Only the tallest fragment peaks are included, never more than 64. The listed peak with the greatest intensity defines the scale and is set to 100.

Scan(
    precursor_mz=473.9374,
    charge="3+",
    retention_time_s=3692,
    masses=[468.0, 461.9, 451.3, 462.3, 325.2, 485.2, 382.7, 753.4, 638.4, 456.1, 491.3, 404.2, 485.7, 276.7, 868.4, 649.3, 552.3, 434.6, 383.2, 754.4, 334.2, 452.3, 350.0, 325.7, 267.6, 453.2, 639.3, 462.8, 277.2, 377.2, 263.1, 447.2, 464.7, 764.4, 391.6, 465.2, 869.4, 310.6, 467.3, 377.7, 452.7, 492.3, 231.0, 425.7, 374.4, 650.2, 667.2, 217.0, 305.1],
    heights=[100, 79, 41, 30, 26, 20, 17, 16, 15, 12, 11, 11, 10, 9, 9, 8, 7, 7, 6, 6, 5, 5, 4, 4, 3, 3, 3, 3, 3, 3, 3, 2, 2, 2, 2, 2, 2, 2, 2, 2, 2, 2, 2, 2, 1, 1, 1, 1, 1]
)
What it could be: {"(tmtpro)-VSFDDTK(tmtpro)": "confident"}
Mods: a TMTpro tag on the N-terminus and a TMTpro tag on K7 | Matched intensity: 60% | Bond coverage: 6 of 6 | Protein: Large ribosomal subunit protein uL1 (rplA, A0A291QDL4) | Measured neutral mass: 1418.790 Da | Order taken from the database: none
Annotated peaks:
  276.7 y_2++
  334.2 y_3++
  377.2 b_4++
  382.7 y_4-H2O++
  391.6 y_4++
  404.2 b_1
  434.6 b_5++
  451.3 y_1
  452.3 y_1 isotope
  465.2 y_5++
  468.0 parent-H2O+++
  485.2 b_6++
  491.3 b_2
  492.3 b_2 isotope
  552.3 y_2
  638.4 b_3
  639.3 b_3 isotope
  649.3 y_3-H2O
  650.2 y_3-H2O isotope
  753.4 b_4
  754.4 b_4 isotope
  764.4 y_4-H2O
  868.4 b_5
  869.4 b_5 isotope

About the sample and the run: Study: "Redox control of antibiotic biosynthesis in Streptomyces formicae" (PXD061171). Sample species: Streptomyces formicae. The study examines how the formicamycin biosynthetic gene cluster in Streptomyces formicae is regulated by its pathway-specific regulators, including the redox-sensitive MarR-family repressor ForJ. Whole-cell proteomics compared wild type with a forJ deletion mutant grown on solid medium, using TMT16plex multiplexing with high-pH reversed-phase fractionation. Sample conditions: material: whole-cell biomass; medium: SFM agar; time: 5 days growth. Proteins were proteolysed with trypsin. Instrument = Orbitrap Eclipse; fragmentation = CID. Expect fragment mass errors of up to 0.5 m/z.